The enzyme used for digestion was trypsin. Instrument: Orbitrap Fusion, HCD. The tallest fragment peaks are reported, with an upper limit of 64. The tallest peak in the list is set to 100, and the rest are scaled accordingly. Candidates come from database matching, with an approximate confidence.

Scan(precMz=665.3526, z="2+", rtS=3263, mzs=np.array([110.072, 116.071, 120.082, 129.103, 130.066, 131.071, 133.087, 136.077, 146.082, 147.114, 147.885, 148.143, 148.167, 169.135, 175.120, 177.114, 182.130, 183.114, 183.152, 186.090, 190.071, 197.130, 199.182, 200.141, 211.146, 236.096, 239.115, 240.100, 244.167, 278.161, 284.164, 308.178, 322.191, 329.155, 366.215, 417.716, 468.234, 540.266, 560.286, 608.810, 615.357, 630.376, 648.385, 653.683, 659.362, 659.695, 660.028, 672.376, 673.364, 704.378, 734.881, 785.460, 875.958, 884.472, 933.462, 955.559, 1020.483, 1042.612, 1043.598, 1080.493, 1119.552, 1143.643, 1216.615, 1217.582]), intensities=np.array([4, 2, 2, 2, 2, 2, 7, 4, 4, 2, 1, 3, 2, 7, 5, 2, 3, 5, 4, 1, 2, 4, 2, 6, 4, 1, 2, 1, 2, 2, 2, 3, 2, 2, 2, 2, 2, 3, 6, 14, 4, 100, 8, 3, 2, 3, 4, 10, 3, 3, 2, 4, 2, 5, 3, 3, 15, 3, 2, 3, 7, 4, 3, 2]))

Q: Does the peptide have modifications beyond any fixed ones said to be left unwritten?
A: No.

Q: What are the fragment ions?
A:
* 175.120 = y1
* 183.152 = a2
* 211.146 = b2
* 560.286 = y9++
* 608.810 = y10++
* 704.378 = y5
* 933.462 = y7
* 1020.483 = y8
* 1119.552 = y9
* 1216.615 = y10

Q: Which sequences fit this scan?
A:
  IPVSNDLETWR 0.98